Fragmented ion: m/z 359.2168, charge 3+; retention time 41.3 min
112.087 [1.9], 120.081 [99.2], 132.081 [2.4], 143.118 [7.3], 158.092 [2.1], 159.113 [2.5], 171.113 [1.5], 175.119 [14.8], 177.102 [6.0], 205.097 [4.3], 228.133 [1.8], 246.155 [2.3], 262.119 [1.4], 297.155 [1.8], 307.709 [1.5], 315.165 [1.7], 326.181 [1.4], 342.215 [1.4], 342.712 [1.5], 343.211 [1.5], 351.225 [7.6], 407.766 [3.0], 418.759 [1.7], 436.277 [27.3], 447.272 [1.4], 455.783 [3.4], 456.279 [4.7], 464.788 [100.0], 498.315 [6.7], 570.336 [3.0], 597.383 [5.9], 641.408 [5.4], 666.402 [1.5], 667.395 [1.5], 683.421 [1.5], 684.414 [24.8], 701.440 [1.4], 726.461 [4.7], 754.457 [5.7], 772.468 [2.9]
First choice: FGGISVRLAR [secure]
Calculated monoisotopic mass: 1074.6298 Da; Precursor mass error: -1.2 ppm; Protein match: Nucleoside diphosphate-linked moiety X motif 6 (NUDT6, P53370); Protein's organism: Homo sapiens; Measured neutral mass: 1074.629 Da; Residues the ladder does not order: V6-L8
Annotated peaks:
y1 175.119
y2 246.155
y5^2 307.709
y6 701.440
y6^2 351.225
y7^2 407.766
y8^2 436.277
y9^2 464.788
b2 205.097
b3 262.119
y1-NH3 158.092
y3-NH3 342.215
y4-NH3 498.315
y5-NH3 597.383
y6-NH3 684.414
y6-NH3^2 342.712
y9-H2O^2 455.783
y9-NH3^2 456.279
a2 177.102
internal GI-CO 143.118
internal GI 171.113
internal GGI 228.133
internal GGIS 315.165
internal SVR 343.211
imm(R-NH3) 112.087
imm(F) 120.081

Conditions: Species of origin: Homo sapiens. Protease: trypsin. Fragmentation mode: HCD.